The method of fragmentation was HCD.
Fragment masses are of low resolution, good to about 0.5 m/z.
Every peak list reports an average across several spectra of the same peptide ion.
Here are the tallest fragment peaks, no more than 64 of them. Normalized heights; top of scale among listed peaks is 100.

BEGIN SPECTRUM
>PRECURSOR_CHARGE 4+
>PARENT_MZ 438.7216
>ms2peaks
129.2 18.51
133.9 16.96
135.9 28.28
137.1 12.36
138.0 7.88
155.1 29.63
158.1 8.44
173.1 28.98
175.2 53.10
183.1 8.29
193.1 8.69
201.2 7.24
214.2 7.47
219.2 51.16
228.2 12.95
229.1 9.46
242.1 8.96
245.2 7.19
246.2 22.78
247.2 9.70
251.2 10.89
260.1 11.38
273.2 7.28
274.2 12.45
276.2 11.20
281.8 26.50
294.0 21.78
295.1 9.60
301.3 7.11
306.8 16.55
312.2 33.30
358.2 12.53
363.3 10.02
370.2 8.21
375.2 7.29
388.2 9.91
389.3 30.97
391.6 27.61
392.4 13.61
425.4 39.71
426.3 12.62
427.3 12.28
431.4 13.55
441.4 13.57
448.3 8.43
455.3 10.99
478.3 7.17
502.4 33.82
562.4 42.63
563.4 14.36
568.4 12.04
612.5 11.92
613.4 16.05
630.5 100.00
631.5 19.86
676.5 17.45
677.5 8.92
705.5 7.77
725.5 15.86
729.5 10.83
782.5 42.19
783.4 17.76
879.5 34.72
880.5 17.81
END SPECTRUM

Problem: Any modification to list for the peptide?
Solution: Yes, it is modified: carbamidomethylation on C4.

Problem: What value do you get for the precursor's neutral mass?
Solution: A neutral mass of 1750.857 Da follows from (m/z − 1.00728) × 4.

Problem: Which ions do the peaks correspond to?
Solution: y1+ = 175.2, y4+ = 562.4, y6+ = 782.5, y3+ = 425.4, y7+ = 879.5, y2+ = 312.2, y4++ = 281.8, b2+ = 129.2, y7+ 13C = 880.5, y6+ 13C = 783.4, y5+ = 725.5, y4+ 13C = 563.4, b3+ = 228.2, y3+ 13C = 426.3, y5++ = 363.3, b4+ = 388.2, b4-H2O+ = 370.2

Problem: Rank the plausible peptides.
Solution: GAVC(cam)LDGSLPGYHLHR (99%)

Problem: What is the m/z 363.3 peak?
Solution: m/z: 363.3 | Ion: y5++ | Description: the last 5 residues (YHLHR), charge 2+

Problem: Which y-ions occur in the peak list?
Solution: y1, y2, y3, y4, y5, y6 and y7.